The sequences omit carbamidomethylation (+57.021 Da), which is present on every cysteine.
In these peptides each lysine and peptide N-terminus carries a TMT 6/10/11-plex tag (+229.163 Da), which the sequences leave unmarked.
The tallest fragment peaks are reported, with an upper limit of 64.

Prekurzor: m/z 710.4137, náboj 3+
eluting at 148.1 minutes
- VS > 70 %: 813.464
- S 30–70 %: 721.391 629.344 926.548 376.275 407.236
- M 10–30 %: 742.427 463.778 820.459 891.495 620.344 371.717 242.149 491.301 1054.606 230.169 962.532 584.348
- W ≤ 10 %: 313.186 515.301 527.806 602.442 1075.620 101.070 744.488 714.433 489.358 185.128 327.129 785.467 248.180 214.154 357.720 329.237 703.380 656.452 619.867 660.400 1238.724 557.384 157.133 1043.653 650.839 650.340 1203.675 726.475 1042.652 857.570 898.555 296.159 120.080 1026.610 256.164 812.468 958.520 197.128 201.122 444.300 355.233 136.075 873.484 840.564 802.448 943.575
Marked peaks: 101.070 [Q immonium]; 157.133 [int. LA-CO]; 185.128 [int. LA]; 201.122 [int. VT]; 214.154 [int. IQ-CO]; 230.169 [tag ion]; 242.149 [int. IQ]; 256.164 [int. LAA]; 313.186 [int. AIQ]; 329.237 [b1]; 355.233 [int. IQL]; 376.275 [y1]; 491.301 [y2]; 515.301 [b3]; 620.344 [y3]; 629.344 [b4]; 703.380 [y4-H2O]; 714.433 [a5]; 721.391 [y4]; 742.427 [b5]; 785.467 [a6]; 802.448 [y5-H2O]; 813.464 [b6]; 820.459 [y5]; 873.484 [y6-H2O]; 891.495 [y6]; 898.555 [a7]; 926.548 [b7]; 962.532 [y7]; 1026.610 [a8]; 1054.606 [b8]; 1075.620 [y8]; 1203.675 [y9]; 1238.724 [b10]
Best match: VADNLAIQLAAVTEDK - 99%
Modified residues: only the fixed ones
Theoretical neutral mass: 2128.2145 Da
Share of listed intensity explained: 77%
Cleavages seen: 14 of 15
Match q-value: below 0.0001
From protein: Interleukin enhancer binding factor 3 (ILF3, A0ABI7Y749)
Residues: 128-143
Taxon: Felis catus

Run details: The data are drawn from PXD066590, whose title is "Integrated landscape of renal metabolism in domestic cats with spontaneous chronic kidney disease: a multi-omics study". Origin (species): Felis catus. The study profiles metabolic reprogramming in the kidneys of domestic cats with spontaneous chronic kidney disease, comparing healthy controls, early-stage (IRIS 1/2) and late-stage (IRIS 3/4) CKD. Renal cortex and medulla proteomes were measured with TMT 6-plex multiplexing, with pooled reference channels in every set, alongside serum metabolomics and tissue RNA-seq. Recorded for this sample: material: kidney cortex. The protease here was trypsin. Analysis was carried out on Orbitrap Fusion Lumos.